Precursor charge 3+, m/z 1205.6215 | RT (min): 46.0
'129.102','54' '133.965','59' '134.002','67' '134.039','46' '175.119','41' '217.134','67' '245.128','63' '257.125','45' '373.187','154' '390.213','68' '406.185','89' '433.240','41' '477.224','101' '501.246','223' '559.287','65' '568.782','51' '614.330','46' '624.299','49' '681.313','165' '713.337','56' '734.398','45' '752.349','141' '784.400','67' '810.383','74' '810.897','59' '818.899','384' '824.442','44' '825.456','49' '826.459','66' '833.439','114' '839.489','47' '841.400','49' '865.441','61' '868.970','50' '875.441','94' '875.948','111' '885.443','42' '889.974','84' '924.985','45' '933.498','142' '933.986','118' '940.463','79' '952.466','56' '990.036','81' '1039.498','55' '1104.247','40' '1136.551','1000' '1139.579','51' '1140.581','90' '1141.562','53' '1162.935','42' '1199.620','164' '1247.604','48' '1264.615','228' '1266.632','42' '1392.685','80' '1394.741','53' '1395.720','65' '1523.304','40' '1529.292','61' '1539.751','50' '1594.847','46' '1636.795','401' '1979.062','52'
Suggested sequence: LSPFGGPGAEQVNKIVAAELPFQQPSSLAGFAGC(pam)R (likely, 70%); else another sequence or form (long shot, 30%)
Identified fragments:
ion	m/z
y1	175.12
PF-CO internal	217.13
PF internal	245.13
QQ internal	257.13
PFQ internal	373.19
y3	406.19
y4	477.22
PFQQ internal	501.25
b6	559.29
y11 2+	568.78
y5	624.30
y6	681.31
y7	752.35
b9	784.40
y15-NH3 2+	810.38
y15 2+	818.90
b17-H2O 2+	824.44
b17 2+	833.44
y8	865.44
b18 2+	868.97
y16 2+	875.44
y16 2+ M+1	875.95
b19-NH3 2+	924.99
b19 2+	933.50
y9	952.47
b20 2+	990.04
y10	1039.50
y11	1136.55
b12	1140.58
parent-H2O 3+	1199.62
y12-NH3	1247.60
y12	1264.62
y13	1392.69
y14	1539.75
b16	1594.85
y15	1636.80
b20	1979.06

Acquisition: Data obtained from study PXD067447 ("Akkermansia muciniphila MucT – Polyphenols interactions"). Species of origin: Akkermansia muciniphila ATCC BAA-835. Conditions of this sample: strain: MucT (ATCC BAA-835); material: cells; medium: basal medium; treatment: vehicle control; time: 12 h. Peptides were generated by digestion with trypsin. Spectra were recorded on Orbitrap Exploris 480 using HCD fragmentation.